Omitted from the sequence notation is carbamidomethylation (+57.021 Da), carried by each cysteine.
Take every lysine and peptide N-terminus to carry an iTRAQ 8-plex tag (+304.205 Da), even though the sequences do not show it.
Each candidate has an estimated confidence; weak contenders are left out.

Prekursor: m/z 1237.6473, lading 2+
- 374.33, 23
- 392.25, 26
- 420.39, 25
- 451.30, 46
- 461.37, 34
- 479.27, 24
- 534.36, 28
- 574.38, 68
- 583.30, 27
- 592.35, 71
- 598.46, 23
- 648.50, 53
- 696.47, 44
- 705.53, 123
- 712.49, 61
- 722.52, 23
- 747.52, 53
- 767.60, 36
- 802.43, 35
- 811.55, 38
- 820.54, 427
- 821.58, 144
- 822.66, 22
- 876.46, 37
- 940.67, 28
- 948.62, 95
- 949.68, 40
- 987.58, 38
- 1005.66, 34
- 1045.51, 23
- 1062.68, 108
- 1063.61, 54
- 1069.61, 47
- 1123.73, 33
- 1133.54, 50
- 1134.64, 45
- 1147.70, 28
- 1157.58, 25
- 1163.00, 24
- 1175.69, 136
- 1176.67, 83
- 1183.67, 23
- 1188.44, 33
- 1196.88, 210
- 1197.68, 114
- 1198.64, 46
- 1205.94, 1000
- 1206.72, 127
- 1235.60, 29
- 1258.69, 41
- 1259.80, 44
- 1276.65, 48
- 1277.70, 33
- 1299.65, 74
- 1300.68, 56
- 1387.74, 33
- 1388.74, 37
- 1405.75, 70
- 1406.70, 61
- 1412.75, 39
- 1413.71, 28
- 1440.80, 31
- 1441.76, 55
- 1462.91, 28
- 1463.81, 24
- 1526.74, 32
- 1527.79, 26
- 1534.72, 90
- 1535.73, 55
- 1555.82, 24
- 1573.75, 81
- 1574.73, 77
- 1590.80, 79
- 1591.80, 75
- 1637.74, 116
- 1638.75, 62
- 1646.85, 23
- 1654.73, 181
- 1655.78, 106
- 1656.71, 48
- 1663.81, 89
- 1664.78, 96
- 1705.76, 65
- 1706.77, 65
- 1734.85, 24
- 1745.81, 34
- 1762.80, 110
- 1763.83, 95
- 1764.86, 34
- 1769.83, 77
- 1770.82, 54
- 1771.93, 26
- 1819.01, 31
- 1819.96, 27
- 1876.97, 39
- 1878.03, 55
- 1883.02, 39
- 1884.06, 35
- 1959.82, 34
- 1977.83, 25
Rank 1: SSLLDQNLTEEEVNM[Oxidation]K
Reliability: 99%
Mods: oxidation on M15
Molecular formula: C90[13C]14H176N26[15N]2O38S
Calculated monoisotopic mass: 2473.2831 Da
Mass error: -1.3 ppm
Matched intensity: 55%
Backbone bonds with an ion: 14 of 15
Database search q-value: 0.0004
Precursor neutral mass: 2473.280 Da
Fragment matches: [(598.46, "y2+"), (712.49, "y3+"), (811.55, "y4+"), (940.67, "y5+"), (1069.61, "y6+"), (1299.65, "y8+"), (1412.75, "y9+"), (1526.74, "y10+"), (1654.73, "y11+"), (1769.83, "y12+"), (1883.02, "y13+"), (392.25, "b1+"), (479.27, "b2+"), (592.35, "b3+"), (705.53, "b4+"), (820.54, "b5+"), (948.62, "b6+"), (1062.68, "b7+"), (1175.69, "b8+"), (1276.65, "b9+"), (1405.75, "b10+"), (1534.72, "b11+"), (1663.81, "b12+"), (1762.80, "b13+"), (1876.97, "b14+"), (1637.74, "y11-NH3+"), (461.37, "b2-H2O+"), (574.38, "b3-H2O+"), (802.43, "b5-H2O+"), (1045.51, "b7-NH3+"), (1157.58, "b8-H2O+"), (1258.69, "b9-H2O+"), (1259.80, "b9-NH3+"), (1387.74, "b10-H2O+"), (1388.74, "b10-NH3+"), (1646.85, "b12-NH3+"), (1745.81, "b13-NH3+"), (1147.70, "a8+"), (821.58, "b5+ M+1"), (949.68, "b6+ M+1"), (1063.61, "b7+ M+1"), (1176.67, "b8+ M+1"), (1277.70, "b9+ M+1"), (1300.68, "y8+ M+1"), (1406.70, "b10+ M+1"), (1413.71, "y9+ M+1"), (1527.79, "y10+ M+1"), (1535.73, "b11+ M+1"), (1638.75, "y11-NH3+ M+1"), (1655.78, "y11+ M+1"), (1664.78, "b12+ M+1"), (1763.83, "b13+ M+1"), (1770.82, "y12+ M+1"), (1878.03, "b14+ M+1"), (1884.06, "y13+ M+1")]

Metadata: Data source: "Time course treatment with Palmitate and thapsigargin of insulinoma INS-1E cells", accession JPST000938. Organism of origin: Rattus rattus. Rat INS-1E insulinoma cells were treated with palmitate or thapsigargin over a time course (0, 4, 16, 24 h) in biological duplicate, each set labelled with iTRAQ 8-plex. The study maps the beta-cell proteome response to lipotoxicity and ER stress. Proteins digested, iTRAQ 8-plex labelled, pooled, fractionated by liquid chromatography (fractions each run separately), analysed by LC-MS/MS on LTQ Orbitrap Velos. Conditions of this sample: material: INS-1E insulinoma cells; strain: INS-1E. Protein cleavage by trypsin. Mass spectrometer: LTQ Orbitrap Velos. Fragmentation method: CID. Expect fragment mass errors of up to 0.5 m/z.